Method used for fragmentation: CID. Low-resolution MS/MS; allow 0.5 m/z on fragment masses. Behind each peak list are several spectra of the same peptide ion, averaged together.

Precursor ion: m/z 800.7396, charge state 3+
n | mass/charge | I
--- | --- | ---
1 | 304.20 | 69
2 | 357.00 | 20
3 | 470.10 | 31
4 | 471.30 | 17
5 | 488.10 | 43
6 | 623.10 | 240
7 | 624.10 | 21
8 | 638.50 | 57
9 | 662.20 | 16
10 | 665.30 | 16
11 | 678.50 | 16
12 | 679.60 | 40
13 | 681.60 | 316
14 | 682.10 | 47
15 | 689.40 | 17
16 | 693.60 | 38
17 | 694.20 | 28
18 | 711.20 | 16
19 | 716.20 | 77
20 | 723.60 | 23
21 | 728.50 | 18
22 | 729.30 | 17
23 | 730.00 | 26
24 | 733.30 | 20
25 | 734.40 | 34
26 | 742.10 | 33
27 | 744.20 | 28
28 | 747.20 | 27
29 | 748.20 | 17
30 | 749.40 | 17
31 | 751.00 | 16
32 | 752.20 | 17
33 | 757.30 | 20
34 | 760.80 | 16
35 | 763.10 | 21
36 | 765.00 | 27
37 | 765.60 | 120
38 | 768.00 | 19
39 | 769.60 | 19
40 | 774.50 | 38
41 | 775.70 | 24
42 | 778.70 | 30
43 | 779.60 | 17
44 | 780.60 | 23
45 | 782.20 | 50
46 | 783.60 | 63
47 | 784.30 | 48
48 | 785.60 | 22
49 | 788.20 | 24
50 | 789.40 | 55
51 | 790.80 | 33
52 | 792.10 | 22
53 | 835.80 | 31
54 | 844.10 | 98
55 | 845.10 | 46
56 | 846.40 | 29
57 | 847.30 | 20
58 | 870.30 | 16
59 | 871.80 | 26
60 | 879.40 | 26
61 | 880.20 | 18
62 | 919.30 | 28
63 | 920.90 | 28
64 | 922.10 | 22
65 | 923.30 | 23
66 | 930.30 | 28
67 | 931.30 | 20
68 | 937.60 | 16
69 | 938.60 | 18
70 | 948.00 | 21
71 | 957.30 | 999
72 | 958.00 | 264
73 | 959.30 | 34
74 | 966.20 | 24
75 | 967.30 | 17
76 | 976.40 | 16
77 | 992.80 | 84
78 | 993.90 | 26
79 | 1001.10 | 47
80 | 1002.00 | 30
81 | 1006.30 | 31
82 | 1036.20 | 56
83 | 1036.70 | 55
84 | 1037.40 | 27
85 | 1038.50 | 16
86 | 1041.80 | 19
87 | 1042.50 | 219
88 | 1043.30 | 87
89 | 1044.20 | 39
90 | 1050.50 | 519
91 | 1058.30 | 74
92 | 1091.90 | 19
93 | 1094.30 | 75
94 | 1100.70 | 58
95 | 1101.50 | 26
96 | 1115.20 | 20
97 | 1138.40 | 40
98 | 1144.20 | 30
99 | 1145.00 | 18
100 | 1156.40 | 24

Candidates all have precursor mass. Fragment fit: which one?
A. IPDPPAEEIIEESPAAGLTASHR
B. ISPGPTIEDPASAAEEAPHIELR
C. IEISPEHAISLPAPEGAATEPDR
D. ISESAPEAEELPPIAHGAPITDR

D - ISESAPEAEELPPIAHGAPITDR.

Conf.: firm, 99%
Peak assignments: 1050.50 y10; 623.10 y12++; 844.10 y16++; 957.30 y18++; 992.80 y19++; 1144.20 y22++; 488.10 b5; 1156.40 b11